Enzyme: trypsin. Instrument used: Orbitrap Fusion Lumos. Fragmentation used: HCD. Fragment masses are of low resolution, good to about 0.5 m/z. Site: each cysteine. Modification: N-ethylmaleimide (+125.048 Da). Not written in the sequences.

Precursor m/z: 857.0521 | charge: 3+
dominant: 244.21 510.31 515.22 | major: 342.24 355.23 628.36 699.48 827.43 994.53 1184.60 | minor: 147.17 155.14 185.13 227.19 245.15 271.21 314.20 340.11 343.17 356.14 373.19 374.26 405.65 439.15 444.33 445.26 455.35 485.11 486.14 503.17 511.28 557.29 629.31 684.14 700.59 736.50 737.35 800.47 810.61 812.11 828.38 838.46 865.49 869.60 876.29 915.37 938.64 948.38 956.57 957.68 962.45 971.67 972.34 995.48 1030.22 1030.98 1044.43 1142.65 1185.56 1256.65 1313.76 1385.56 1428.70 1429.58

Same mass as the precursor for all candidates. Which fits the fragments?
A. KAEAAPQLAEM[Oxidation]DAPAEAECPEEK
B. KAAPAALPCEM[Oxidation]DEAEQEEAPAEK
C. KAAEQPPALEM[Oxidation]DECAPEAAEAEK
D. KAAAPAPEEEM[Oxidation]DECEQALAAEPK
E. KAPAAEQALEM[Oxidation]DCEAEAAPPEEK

(D)

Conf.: 99%
Marked peaks: y1+ 147.17, y2-NH3+ 227.19, y2+ 244.21, b3+ 271.21, b4+ 342.24, y3-H2O+ 355.23, y3+ 373.19, y4+ 444.33, b6+ 510.31, b6+ M+1 511.28, y5+ 515.22, y6+ 628.36, y6+ M+1 629.31, y7+ 699.48, y7+ M+1 700.59, b8+ 736.50, b8+ M+1 737.35, y8+ 827.43, b9+ 865.49, y9+ 956.57, y9+ M+1 957.68, b17-H2O++ 962.45, b17++ 971.67, b10+ 994.53, b10+ M+1 995.48, y10+ 1184.60, b12+ 1256.65, y11+ 1313.76, b13+ 1385.56, y12+ 1428.70, y12+ M+1 1429.58